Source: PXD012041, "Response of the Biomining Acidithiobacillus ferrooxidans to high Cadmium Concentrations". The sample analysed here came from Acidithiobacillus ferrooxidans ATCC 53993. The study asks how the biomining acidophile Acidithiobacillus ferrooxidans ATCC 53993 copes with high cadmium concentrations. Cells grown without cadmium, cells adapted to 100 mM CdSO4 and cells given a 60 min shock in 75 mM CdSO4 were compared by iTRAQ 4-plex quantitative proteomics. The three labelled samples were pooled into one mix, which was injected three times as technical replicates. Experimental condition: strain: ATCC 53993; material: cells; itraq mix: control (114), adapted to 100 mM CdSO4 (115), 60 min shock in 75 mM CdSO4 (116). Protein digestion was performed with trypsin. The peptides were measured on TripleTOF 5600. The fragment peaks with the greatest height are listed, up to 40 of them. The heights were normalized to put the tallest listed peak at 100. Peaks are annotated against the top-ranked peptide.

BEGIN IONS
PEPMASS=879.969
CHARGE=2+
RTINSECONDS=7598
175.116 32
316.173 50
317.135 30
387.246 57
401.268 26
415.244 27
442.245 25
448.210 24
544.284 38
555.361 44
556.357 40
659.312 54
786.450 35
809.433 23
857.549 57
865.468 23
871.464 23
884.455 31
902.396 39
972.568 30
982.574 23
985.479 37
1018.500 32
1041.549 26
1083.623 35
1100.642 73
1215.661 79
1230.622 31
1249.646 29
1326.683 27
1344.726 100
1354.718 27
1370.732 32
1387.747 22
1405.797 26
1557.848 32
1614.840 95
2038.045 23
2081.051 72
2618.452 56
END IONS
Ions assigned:
175.12: y1 +R
857.55: y7
972.57: y8 +D
1100.64: y9 +Q
1215.66: y10 +D
1344.73: y11 +E
316.17: b2 +(+144.10)-GN
415.24: b3 +V
544.28: b4 +E
659.31: b5 +D
902.40: b7 +QD
1083.62: y9-NH3
1326.68: y11-H2O
387.25: a3
871.46: precursor-NH3^2+
Likeliest peptide: (+144.10)-GNVEDQDTLLELIR 0.99
PTMs: an iTRAQ 4-plex tag on the N-terminus
Monoisotopic mass: 1757.9281 Da
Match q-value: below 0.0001
From protein: Magnesium and cobalt efflux protein CorC (DN052_04660, A0A2W1K6K3)
Protein positions: 24-37
Protein's organism: Acidithiobacillus ferrooxidans